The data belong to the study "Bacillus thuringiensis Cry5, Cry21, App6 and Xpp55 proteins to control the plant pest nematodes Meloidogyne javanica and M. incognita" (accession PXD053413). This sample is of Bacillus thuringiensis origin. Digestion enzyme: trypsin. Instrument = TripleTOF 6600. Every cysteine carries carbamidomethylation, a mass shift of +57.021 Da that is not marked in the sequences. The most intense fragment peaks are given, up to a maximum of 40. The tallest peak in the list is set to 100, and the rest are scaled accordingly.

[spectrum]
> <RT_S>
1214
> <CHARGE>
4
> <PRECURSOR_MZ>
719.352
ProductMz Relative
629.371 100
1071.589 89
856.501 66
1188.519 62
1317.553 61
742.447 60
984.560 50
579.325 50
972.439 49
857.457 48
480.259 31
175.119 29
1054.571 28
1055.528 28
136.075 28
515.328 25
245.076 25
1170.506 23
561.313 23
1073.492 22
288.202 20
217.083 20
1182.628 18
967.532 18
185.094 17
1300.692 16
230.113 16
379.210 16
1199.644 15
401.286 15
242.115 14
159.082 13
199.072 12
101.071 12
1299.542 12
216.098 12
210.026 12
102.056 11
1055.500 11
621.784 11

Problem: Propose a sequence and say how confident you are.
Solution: ALGHTVYDDTDEVGTTQSQNLNNIIR (almost certain)

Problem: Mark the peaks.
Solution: y1 = 175.119, y2 = 288.202, y3 = 401.286, y4 = 515.328, y5 = 629.371, y6 = 742.447, y7 = 856.501, y8 = 984.560, y9 = 1071.589, y10 = 1199.644, y11 = 1300.692, b4 = 379.210, b5 = 480.259, b6 = 579.325, b9 = 972.439, b10 = 1073.492, b11 = 1188.519, b12 = 1317.553, y8-NH3 = 967.532, y9-NH3 = 1054.571, y10-NH3 = 1182.628, b6-H2O = 561.313, b11-H2O = 1170.506, b12-H2O = 1299.542, int DT-H2O = 199.072, int QS = 216.098, int DT = 217.083, int TQ = 230.113, int DE = 245.076, Q immonium = 101.071, E immonium = 102.056, Y immonium = 136.075

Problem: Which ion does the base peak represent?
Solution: m/z 629.371, ion y5, the last 5 residues (NNIIR), charge 1+.

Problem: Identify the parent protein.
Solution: N-acetylmuramoyl-L-alanine amidase (CN899_23485, A0A9X7GHE3), residues 41 to 66 (shared; other genes: 5).